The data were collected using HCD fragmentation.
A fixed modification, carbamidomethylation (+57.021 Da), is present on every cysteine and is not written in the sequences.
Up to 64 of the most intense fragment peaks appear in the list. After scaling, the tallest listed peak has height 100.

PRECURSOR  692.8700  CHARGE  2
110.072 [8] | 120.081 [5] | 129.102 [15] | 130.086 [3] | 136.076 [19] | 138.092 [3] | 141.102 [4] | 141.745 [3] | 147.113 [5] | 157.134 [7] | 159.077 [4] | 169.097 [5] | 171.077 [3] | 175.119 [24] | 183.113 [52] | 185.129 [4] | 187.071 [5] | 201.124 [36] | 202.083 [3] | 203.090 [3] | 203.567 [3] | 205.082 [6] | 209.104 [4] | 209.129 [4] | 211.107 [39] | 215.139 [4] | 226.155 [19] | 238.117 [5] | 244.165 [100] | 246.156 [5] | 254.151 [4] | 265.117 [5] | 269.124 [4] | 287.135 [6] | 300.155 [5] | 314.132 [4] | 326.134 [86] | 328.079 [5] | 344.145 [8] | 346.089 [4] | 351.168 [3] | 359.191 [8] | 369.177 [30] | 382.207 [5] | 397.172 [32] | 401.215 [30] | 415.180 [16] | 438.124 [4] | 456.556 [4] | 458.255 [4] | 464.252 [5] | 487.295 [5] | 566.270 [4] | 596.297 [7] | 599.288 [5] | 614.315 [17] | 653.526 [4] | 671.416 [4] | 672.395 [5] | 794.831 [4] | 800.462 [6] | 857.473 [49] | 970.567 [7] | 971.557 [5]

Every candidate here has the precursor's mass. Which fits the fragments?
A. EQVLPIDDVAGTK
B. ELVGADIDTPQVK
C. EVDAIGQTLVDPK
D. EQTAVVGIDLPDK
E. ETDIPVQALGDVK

Option C, EVDAIGQTLVDPK. b and y ions that find a matching peak: 1 for A, 2 for B, 10 for C, 2 for D and 1 for E.

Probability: 0.99
Ions assigned:
| m/z | ion |
|---|---|
| 129.102 | y1-H2O |
| 130.086 | y1-NH3 |
| 147.113 | y1 |
| 157.134 | internal-AI-CO |
| 159.077 | internal-DA-CO |
| 185.129 | internal-AI |
| 187.071 | internal-DA |
| 201.124 | a2 |
| 211.107 | b2-H2O |
| 215.139 | internal-TL |
| 226.155 | y2-H2O |
| 244.165 | y2 |
| 269.124 | internal-GQT-H2O |
| 287.135 | internal-GQT |
| 300.155 | internal-DAI |
| 326.134 | b3-H2O |
| 344.145 | b3 |
| 359.191 | y3 |
| 397.172 | b4-H2O |
| 415.180 | b4 |
| 458.255 | y4 |
| 672.395 | y6 |
| 800.462 | y7 |
| 857.473 | y8 |
| 970.567 | y9 |